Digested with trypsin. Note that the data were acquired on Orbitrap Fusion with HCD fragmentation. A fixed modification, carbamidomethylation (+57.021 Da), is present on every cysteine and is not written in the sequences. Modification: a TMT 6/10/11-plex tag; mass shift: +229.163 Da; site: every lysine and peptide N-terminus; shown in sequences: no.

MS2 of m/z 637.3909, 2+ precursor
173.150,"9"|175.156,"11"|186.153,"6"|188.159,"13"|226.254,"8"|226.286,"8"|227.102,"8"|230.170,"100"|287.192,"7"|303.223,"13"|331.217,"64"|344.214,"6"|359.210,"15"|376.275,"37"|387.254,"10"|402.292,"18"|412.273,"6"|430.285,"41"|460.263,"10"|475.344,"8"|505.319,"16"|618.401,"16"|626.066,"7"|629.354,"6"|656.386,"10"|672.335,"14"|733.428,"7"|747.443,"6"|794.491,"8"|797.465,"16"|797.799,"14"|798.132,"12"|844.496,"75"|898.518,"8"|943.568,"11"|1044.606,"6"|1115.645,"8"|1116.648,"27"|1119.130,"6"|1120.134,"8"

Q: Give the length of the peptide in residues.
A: Its length is 7 residues.

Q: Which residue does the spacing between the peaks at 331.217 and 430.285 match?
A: The observed gap, 99.068, agrees with the residue mass of valine (V), 99.068.

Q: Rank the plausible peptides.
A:
1. TVPEIEK - secure, 99%

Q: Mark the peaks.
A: int. PE at 227.102; cleaved tag at 230.170; a1 at 303.223; b1 at 331.217; y1 at 376.275; a2 at 402.292; b2-H2O at 412.273; b2 at 430.285; y2 at 505.319; y3 at 618.401; b4 at 656.386; y4 at 747.443; y5 at 844.496; y6 at 943.568

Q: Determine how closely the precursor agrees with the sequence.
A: Expected m/z 637.3920; deviation -1.8 ppm.

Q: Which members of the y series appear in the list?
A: y1, y2, y3, y4, y5 and y6.